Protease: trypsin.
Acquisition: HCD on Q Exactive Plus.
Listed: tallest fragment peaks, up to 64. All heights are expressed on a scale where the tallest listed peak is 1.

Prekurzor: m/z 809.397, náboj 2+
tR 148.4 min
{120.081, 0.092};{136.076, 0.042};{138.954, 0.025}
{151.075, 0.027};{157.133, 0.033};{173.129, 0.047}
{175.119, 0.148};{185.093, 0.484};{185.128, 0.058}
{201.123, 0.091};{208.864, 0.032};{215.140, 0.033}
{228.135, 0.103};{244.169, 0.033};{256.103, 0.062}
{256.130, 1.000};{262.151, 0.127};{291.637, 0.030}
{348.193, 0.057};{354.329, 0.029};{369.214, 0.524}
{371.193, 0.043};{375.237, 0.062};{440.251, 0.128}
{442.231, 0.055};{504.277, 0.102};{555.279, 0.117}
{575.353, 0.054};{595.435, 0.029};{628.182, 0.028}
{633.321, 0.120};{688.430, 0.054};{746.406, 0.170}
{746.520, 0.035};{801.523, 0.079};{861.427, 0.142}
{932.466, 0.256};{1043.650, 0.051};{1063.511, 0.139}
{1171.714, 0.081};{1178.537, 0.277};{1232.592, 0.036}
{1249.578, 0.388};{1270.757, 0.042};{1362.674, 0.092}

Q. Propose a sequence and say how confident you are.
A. [Acetyl]-AAALADMADLEELSR
Probability: 99%
Competing matches: nothing close

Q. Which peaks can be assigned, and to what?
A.
157.13,int AL-28
173.13,int LS-28
175.12,y1
185.09,b2
185.13,int AL
201.12,int LS
228.14,a3
256.13,b3
262.15,y2
369.21,b4
371.19,int ALAD
375.24,y3
440.25,b5
504.28,y4
555.28,b6
633.32,y5
746.41,y6
861.43,y7
932.47,y8
1063.51,y9
1178.54,y10
1249.58,y11